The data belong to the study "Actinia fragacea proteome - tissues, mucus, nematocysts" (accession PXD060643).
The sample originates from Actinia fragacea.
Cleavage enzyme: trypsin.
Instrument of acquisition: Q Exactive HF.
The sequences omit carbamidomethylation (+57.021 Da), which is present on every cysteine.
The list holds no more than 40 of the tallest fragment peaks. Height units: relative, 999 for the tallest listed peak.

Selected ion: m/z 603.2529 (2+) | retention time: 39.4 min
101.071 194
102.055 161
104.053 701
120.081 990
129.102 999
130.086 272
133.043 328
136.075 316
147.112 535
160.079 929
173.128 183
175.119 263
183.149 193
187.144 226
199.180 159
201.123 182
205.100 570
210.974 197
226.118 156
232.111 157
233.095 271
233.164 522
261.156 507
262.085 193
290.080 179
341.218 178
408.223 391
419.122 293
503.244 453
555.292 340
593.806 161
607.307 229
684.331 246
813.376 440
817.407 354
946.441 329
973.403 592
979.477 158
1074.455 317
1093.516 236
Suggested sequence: MTCEEFFNK
Match confidence: 99%
Calculated monoisotopic mass: 1204.4893 Da | Source protein: Amine oxidase (LOC116296481, A0A6P8HYH7) | Position in protein: 147-155 | Order taken from the database: none
Peak assignments:
mz,ion
129.102,y1-H2O
120.081,Imm-F
104.053,Imm-M
973.403,y7
205.100,a2
147.112,y1
261.156,y2
813.376,y6
408.223,y3
555.292,y4
133.043,Imm-C(cam)
1074.455,y8
419.122,internal-CEE
130.086,y1-NH3
233.095,b2
684.331,y5
262.085,internal-TC
290.080,internal-CE
102.055,Imm-E